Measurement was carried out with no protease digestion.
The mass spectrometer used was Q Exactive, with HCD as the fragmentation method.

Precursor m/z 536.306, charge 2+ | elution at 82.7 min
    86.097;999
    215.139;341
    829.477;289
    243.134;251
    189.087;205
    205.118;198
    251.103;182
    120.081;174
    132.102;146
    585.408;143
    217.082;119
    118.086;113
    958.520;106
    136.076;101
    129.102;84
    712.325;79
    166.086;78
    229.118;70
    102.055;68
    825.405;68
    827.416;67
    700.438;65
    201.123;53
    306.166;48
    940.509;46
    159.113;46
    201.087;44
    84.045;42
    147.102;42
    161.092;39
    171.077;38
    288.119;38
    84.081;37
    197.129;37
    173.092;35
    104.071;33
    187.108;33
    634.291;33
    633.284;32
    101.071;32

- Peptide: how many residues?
  9 residues.

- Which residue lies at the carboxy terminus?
  Leucine or isoleucine, symbol L/I.

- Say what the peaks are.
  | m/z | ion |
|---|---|
| 132.102 | y1+ |
| 585.408 | y5+ |
| 700.438 | y6+ |
| 829.477 | y7+ |
| 958.520 | y8+ |
| 243.134 | b2+ |
| 940.509 | b8+ |
| 215.139 | a2+ |
| 201.123 | DI-CO internal |
| 229.118 | DI internal |
| 84.045 | E-H2O immonium |
| 86.097 | L/I immonium |
| 102.055 | E immonium |

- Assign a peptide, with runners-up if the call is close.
  LEEDIRAIL (99%)

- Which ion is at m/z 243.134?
  The ion observed at m/z 243.134 is b2+. It represents the first 2 residues (LE), charge 1+.